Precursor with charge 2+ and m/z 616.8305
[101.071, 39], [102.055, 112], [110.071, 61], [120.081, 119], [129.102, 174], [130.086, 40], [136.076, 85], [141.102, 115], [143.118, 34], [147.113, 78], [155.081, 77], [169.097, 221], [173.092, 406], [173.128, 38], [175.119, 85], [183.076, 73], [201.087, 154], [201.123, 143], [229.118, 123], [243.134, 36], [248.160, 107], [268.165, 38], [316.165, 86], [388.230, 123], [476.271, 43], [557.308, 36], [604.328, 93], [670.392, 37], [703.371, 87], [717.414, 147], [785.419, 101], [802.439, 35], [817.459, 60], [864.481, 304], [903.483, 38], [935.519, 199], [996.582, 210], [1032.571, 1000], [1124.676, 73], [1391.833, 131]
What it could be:
#1 [+42.0106]-SAPAFIQLDTK: 80%
Neutral mass: 1231.646 Da
Explained peaks: 101.071 Q immonium; 102.055 a(1); 120.081 F immonium; 129.102 y(1)-H2O; 130.086 y(1)-NH3; 141.102 int. AP-CO; 147.113 y(1); 169.097 int. AP; 173.092 a(2); 183.076 b(2)-H2O; 201.087 b(2); 201.123 int. LD-CO; 229.118 int. LD; 248.160 y(2); 316.165 int. PAF; 476.271 y(4); 557.308 int. PAFIQ; 604.328 y(5); 670.392 int. PAFIQL; 717.414 y(6); 864.481 y(7); 935.519 y(8); 1032.571 y(9)

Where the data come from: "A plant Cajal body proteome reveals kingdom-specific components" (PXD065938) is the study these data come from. The sample under study is from Nicotiana benthamiana. Proteolysis: trypsin. The peak lists were processed by MaxQuant, which moves fragments of known charge to their 1+ m/z.